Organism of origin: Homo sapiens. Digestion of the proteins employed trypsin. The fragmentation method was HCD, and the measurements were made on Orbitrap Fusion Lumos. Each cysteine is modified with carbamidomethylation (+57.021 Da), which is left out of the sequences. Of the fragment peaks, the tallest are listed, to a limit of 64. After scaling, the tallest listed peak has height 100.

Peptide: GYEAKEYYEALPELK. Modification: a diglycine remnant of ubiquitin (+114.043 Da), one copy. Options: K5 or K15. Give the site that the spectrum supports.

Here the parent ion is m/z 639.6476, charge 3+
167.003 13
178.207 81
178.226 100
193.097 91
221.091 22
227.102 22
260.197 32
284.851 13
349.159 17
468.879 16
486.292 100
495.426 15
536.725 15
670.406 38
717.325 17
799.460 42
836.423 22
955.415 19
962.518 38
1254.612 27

K5 bears the modification, and the peptide is GYEAK[+114.0429]EYYEALPELK. Ion(s) y4+ at 486.292, y6+ at 670.406 and y7+ at 799.460: match for K5, no match for K15.

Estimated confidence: high, 99%
Assignments:
m/z 486.292: y4+
m/z 193.097: a2+
m/z 799.460: y7+
m/z 670.406: y6+
m/z 962.518: y8+
m/z 260.197: y2+
m/z 1254.612: y10+
m/z 221.091: b2+
m/z 227.102: int PE
m/z 955.415: b7+